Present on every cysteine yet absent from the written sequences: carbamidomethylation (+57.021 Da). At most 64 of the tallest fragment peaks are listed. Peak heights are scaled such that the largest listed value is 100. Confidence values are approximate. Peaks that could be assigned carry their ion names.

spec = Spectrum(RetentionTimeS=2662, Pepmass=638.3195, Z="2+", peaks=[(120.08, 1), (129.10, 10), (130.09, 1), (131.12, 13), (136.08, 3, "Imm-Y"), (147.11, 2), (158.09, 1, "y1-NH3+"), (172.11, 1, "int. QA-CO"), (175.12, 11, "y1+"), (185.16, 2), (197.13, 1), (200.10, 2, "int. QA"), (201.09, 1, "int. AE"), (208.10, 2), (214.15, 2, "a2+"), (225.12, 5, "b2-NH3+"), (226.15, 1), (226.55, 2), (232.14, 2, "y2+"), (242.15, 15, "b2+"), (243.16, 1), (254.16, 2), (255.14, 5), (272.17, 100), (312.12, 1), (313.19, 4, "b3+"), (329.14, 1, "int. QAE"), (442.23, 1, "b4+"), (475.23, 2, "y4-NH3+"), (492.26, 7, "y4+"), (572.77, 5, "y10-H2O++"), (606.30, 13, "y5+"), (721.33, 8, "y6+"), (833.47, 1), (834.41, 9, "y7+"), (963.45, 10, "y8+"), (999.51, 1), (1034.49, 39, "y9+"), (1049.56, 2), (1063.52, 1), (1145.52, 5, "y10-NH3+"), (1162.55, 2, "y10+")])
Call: IQAELDNPYGR
Estimated probability: 99%
Chemical formula: C55H86N16O19
Bonds covered: 9 of 10
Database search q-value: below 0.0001
From protein: WxcM-like protein,NAD dependent epimerase/dehydratase family protein (Ferpe_0105, H9U9S4)
Position in protein: 95-105
Protein's organism: Fervidobacterium pennivorans
Residues the ladder does not order: P8-Y9

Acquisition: Source organism: Fervidobacterium pennivorans DSM 9078. Conditions of this sample: strain: DSM 9078; genome: CP003260. The digest was prepared with trypsin. The instrument used was Orbitrap Exploris 480.